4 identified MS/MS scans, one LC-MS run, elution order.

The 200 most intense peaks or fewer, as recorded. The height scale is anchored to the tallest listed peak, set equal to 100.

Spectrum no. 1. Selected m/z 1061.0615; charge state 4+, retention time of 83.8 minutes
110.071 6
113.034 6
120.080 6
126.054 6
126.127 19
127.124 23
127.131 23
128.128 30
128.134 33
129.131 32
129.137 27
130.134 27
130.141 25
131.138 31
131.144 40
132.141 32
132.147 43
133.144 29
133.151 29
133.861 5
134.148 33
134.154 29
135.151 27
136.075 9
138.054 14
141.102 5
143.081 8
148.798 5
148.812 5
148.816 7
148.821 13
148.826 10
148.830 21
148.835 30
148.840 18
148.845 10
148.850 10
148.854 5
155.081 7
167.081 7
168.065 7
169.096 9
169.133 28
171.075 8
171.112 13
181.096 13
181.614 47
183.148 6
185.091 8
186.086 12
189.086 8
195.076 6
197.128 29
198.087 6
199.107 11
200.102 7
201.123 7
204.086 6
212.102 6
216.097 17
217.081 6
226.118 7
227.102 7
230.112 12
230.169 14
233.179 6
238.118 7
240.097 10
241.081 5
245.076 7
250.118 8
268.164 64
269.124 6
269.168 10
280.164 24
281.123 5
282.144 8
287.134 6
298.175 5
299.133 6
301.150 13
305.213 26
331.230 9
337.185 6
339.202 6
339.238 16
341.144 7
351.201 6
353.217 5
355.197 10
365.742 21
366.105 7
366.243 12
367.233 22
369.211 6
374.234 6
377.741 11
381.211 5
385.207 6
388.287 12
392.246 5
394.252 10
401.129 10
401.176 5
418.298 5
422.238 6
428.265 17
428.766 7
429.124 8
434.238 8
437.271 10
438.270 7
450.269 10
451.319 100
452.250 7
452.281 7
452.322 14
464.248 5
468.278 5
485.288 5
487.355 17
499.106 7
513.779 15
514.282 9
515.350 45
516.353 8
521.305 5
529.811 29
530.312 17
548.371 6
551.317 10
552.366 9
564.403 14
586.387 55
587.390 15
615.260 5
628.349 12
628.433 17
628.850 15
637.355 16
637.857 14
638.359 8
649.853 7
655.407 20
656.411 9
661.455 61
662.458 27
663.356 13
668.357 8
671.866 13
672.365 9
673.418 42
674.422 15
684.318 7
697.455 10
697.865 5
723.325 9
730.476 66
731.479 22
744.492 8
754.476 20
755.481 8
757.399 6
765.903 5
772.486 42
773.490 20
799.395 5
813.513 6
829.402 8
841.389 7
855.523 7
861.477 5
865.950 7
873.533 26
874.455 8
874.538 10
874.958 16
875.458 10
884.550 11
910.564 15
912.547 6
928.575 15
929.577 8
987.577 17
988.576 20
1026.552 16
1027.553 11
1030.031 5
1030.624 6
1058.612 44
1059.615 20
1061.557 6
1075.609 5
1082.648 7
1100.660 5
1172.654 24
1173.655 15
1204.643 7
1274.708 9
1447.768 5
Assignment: [+304.2071]-PLASVTNANTSSTQAAPVAVTTPTVSSGQATPTS[+79.9663]PIK[+304.2071] - 90%
Share of listed intensity explained: 58%; Order taken from the database: P1-L2, T10-S12, T13-T31, P32-S34
Annotation: 451.319 y1, 730.476 y4-H3PO4, 268.164 internal-APV, 661.455 y3, 586.387 b3, 515.350 b2, 1058.612 b8, 132.147 reporter ion, 673.418 b4, 772.486 b5, 131.144 reporter ion, 128.134 reporter ion, 134.148 reporter ion, 132.141 reporter ion, 129.131 reporter ion, 131.138 reporter ion, 128.128 reporter ion, 134.154 reporter ion, 133.151 reporter ion, 133.144 reporter ion, 662.458 y3 isotope, 135.151 reporter ion, 130.134 reporter ion, 129.137 reporter ion, 305.213 whole tag, 873.533 b6, 130.141 reporter ion, 1172.654 b9, 280.164 internal-PTV-H2O, 127.124 reporter ion, 127.131 reporter ion, 367.233 internal-PVAV, 731.479 y4-H3PO4 isotope, 365.742 y4-H3PO4^2+, 988.576 b7 isotope, 754.476 b5-H2O, 773.490 b5 isotope, 1059.615 b8 isotope, 655.407 b4-H2O, 126.127 reporter ion, 987.577 b7, 487.355 a2, 1026.552 y6, 587.390 b3 isotope, 1173.655 b9 isotope, 928.575 y6-H3PO4, 513.779 y6^2+, 674.422 b4 isotope, 564.403 y2, 452.322 y1 isotope, 301.150 internal-TQA, 366.243 y4-H3PO4^2+ isotope, 1027.553 y6 isotope, 874.538 b6 isotope, 269.168 internal-APV isotope, 514.282 y6^2+ isotope, 331.230 y3^2+, 656.411 b4-H2O isotope, 516.353 b2 isotope, 755.481 b5-H2O isotope, 929.577 y6-H3PO4 isotope, 744.492 a5, 366.105 internal-PTS[+79.9663], 855.523 b6-H2O, 1030.624 a8, 287.134 internal-TNA, 339.202 internal-AAPV, 269.124 internal-TNA-H2O, 385.207 internal-PTVS, 468.278 internal-PVAVT, 1100.660 y8-H3PO4, 401.176 internal-TNAN, 298.175 internal-PTV, 1447.768 b12

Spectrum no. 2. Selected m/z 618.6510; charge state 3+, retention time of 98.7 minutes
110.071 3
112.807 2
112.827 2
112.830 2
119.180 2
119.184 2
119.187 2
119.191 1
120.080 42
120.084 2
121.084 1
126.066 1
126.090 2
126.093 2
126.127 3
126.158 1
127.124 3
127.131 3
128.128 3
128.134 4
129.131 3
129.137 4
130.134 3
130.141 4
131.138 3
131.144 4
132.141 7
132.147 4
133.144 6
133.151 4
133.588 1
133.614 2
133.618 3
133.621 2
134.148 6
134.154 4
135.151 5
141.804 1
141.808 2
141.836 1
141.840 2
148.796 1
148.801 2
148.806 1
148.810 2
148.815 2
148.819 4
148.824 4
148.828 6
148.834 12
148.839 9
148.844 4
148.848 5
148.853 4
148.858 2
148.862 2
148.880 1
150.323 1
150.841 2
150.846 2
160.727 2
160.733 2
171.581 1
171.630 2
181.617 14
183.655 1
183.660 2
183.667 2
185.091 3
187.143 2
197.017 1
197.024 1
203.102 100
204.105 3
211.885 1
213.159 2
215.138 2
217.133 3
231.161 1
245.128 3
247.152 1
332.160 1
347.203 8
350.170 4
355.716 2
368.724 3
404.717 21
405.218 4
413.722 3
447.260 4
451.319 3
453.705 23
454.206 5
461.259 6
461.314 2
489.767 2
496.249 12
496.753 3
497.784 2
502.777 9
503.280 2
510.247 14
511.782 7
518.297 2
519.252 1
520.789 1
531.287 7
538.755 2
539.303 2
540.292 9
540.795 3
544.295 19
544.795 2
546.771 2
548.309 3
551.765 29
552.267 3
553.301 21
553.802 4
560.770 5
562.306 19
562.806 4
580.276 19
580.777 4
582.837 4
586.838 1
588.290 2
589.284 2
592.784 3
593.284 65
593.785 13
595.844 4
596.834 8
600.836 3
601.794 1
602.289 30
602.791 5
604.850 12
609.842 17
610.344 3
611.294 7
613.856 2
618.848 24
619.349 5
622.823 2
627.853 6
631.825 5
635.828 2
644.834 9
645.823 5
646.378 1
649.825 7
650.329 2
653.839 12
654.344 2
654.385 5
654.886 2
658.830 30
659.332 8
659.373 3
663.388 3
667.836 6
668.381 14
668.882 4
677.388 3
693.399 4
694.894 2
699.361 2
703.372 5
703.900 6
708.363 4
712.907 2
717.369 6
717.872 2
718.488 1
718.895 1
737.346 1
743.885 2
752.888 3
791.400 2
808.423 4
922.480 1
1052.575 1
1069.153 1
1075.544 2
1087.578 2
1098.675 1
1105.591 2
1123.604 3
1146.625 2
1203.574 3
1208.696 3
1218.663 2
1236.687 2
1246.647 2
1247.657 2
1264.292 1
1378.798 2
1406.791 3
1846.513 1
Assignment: [+304.2071]-RYS[+79.9663]DLTTLVAFPS - 99%
Share of listed intensity explained: 49%; Order taken from the database: Y2-D4, P12-S13
Annotation: 203.102 y2, 120.080 imm. F, 602.289 b7-H2O^2+, 658.830 b8-H2O^2+, 551.765 b6-H2O^2+, 453.705 b4^2+, 404.717 b4-H3PO4^2+, 562.306 b7-H3PO4^2+, 668.381 b9-H3PO4^2+, 510.247 b5^2+, 659.332 b8-H2O^2+ isotope, 347.203 b3-H3PO4^2+, 511.782 b6-H3PO4^2+, 132.141 reporter ion, 611.294 b7^2+, 667.836 b8^2+, 703.900 b10-H3PO4^2+, 461.259 b5-H3PO4^2+, 134.148 reporter ion, 717.369 b9^2+, 133.144 reporter ion, 135.151 reporter ion, 602.791 b7-H2O^2+ isotope, 454.206 b4^2+ isotope, 560.770 b6^2+, 134.154 reporter ion, 808.423 b4-H3PO4, 129.137 reporter ion, 562.806 b7-H3PO4^2+ isotope, 133.151 reporter ion, 693.399 b3-H3PO4, 128.134 reporter ion, 131.144 reporter ion, 668.882 b9-H3PO4^2+ isotope, 130.141 reporter ion, 708.363 b9-H2O^2+, 350.170 y3, 132.147 reporter ion, 405.218 b4-H3PO4^2+ isotope, 130.134 reporter ion, 245.128 internal-FP, 752.888 b10^2+, 128.128 reporter ion, 185.091 y2-H2O, 129.131 reporter ion, 127.131 reporter ion, 127.124 reporter ion, 126.127 reporter ion, 204.105 y2 isotope, 1123.604 b7-H3PO4, 552.267 b6-H2O^2+ isotope, 131.138 reporter ion, 217.133 internal-FP-CO, 1203.574 b7-H2O, 1406.791 b10-H3PO4, 1236.687 b8-H3PO4, 461.314 b1, 215.138 internal-LT, 743.885 b10-H2O^2+, 187.143 internal-LT-CO, 717.872 b9^2+ isotope, 213.159 internal-LV, 231.161 b1^2+, 332.160 y3-H2O, 121.084 imm. F isotope

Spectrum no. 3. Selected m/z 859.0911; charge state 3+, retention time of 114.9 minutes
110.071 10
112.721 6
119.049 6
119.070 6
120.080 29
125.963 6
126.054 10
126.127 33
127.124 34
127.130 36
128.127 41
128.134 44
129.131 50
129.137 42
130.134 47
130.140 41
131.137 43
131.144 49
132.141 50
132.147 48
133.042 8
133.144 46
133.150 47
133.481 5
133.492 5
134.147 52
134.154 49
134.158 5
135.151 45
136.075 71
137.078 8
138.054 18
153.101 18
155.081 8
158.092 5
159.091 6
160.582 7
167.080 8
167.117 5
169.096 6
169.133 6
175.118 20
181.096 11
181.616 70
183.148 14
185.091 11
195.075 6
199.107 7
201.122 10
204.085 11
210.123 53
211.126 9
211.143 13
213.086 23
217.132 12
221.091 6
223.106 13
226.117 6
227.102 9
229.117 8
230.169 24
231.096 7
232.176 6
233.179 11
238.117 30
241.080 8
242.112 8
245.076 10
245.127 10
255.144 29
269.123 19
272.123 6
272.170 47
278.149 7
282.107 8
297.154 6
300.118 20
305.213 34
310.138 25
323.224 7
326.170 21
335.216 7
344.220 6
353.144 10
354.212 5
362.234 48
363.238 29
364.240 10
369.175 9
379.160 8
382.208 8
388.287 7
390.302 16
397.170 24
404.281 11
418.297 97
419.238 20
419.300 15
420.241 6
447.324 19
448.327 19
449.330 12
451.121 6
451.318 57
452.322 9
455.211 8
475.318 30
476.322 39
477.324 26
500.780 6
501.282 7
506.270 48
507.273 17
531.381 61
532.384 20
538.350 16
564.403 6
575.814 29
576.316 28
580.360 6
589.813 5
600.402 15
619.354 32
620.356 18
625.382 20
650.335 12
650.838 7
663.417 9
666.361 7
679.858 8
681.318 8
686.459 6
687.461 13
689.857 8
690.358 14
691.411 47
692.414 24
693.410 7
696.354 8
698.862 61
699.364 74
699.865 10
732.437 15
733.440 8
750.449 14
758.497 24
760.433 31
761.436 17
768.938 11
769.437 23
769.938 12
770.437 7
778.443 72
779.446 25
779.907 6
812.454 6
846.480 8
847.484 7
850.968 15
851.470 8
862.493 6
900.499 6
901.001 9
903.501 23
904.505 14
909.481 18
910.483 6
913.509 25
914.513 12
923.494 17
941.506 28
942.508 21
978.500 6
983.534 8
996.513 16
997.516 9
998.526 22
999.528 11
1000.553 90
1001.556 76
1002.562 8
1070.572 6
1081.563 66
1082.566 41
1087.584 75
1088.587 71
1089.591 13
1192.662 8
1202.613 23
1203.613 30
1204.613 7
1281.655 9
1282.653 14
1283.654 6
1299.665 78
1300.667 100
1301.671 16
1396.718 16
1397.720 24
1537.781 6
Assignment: [+304.2071]-LLC[+57.0215]SYGT[+79.9663]PPDSPGNLLSFPR - 99%
Share of listed intensity explained: 72%; Order taken from the database: none
Annotation: 1300.667 y12 isotope, 418.297 b1, 1000.553 y9, 1299.665 y12, 1001.556 y9 isotope, 1087.584 y10, 699.364 y13^2+ isotope, 778.443 b4, 1088.587 y10 isotope, 136.075 imm. Y, 1081.563 b7-H3PO4, 531.381 b2, 698.862 y13^2+, 210.123 y3^2+, 134.147 reporter ion, 132.141 reporter ion, 129.131 reporter ion, 131.144 reporter ion, 134.154 reporter ion, 132.147 reporter ion, 506.270 y4, 691.411 b3, 130.134 reporter ion, 272.170 y2, 133.150 reporter ion, 133.144 reporter ion, 135.151 reporter ion, 128.134 reporter ion, 131.137 reporter ion, 129.137 reporter ion, 1082.566 b7-H3PO4 isotope, 128.127 reporter ion, 130.140 reporter ion, 127.130 reporter ion, 127.124 reporter ion, 305.213 whole tag, 126.127 reporter ion, 619.354 y5, 760.433 b4-H2O, 1203.613 y11 isotope, 255.144 y2-NH3, 120.080 imm. F, 941.506 b5, 779.446 b4 isotope, 310.138 internal-PPD, 913.509 a5, 692.414 b3 isotope, 1397.720 y13 isotope, 397.170 internal-PPDS, 213.086 internal-PD, 903.501 y8, 1202.613 y11, 998.526 b6, 942.508 b5 isotope, 532.384 b2 isotope, 175.118 y1, 300.118 internal-PDS, 419.238 y3, 269.123 internal-PGN, 620.356 y5 isotope, 761.436 b4-H2O isotope, 923.494 b5-H2O, 507.273 y4 isotope, 1396.718 y13, 390.302 a1, 1301.671 y12 2nd isotope, 419.300 b1 isotope, 732.437 y6, 904.505 y8 isotope, 750.449 a4, 1282.653 y12-H2O isotope, 690.358 y13-H2O^2+ isotope, 1089.591 y10 2nd isotope, 914.513 a5 isotope, 650.335 y12^2+, 185.091 internal-SP, 999.528 b6 isotope, 201.122 internal-LS, 245.127 y4-NH3^2+, 699.865 y13^2+ 2nd isotope, 1281.655 y12-H2O, 663.417 a3, 133.042 imm. C(cam), 689.857 y13-H2O^2+, 155.081 internal-PG, 242.112 internal-SPG, 983.534 y9-NH3, 846.480 y7, 137.078 imm. Y isotope, 382.208 internal-PGNL, 167.080 internal-SP-H2O, 733.440 y6 isotope, 1002.562 y9 2nd isotope, 282.107 internal-PDS-H2O, 501.282 y9^2+ isotope, 1204.613 y11 2nd isotope, 650.838 y12^2+ isotope, 847.484 y7 isotope, 500.780 y9^2+, 221.091 internal-YG, 420.241 y3 isotope, 1283.654 y12-H2O 2nd isotope, 134.158 reporter ion, 158.092 y1-NH3

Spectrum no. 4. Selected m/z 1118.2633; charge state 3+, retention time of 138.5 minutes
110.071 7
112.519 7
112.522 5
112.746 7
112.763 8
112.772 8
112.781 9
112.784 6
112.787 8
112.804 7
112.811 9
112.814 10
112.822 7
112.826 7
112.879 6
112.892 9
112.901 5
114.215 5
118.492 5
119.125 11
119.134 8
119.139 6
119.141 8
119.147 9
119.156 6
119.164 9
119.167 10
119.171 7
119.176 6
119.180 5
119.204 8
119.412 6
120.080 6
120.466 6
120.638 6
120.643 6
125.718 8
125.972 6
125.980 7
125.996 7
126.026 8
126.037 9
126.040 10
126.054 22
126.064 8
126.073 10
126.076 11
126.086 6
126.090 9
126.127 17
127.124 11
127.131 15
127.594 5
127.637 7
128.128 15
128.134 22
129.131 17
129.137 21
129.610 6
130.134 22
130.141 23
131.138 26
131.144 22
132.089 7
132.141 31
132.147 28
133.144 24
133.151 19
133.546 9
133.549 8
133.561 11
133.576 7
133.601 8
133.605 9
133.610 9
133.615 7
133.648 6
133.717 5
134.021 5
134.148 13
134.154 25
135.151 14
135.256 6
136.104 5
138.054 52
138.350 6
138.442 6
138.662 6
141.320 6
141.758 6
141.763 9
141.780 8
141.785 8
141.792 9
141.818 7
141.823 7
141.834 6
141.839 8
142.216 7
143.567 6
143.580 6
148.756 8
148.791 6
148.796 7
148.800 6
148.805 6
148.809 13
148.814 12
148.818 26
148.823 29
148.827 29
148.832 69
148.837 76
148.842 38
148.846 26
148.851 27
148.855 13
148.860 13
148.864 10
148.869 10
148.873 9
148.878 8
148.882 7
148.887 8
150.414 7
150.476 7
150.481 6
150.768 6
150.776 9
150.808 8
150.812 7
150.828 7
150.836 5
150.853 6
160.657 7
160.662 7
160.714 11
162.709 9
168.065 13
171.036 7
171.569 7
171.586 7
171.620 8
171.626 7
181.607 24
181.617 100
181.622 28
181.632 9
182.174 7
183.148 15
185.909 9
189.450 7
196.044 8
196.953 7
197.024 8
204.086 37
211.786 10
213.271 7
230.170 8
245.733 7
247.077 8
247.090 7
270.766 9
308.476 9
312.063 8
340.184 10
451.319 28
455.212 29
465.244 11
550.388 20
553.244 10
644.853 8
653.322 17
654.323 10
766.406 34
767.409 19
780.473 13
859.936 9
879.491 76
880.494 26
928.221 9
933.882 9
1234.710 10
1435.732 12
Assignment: [+304.2071]-C[+57.0215]TSLLPLEDVVSVVTHEDC[+57.0215]ITEVK[+304.2071] as its M+1 isotope - 85%
Share of listed intensity explained: 27%; Order taken from the database: T2-S3, P6-I20, T21-E22
Annotation: 879.491 b5, 766.406 b4, 132.141 reporter ion, 132.147 reporter ion, 451.319 y1, 880.494 b5 isotope, 131.138 reporter ion, 134.154 reporter ion, 133.144 reporter ion, 130.141 reporter ion, 128.134 reporter ion, 131.144 reporter ion, 130.134 reporter ion, 129.137 reporter ion, 550.388 y2, 133.151 reporter ion, 767.409 b4 isotope, 653.322 b3, 126.127 reporter ion, 129.131 reporter ion, 127.131 reporter ion, 128.128 reporter ion, 135.151 reporter ion, 134.148 reporter ion, 780.473 y4, 127.124 reporter ion, 465.244 b1, 654.323 b3 isotope, 110.071 imm. H

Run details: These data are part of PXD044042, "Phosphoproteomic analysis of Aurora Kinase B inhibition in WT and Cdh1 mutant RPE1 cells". Organism(s): Homo sapiens. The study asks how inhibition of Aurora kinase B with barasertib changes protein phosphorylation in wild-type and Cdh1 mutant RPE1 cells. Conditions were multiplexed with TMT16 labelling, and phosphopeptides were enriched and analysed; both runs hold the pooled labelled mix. Sample conditions: strain: RPE1; material: cells; tmt mix: wild type and Cdh1 mutant, barasertib and untreated. Protein digestion was performed with trypsin. Spectra were acquired by HCD fragmentation; the instrument was Orbitrap Eclipse.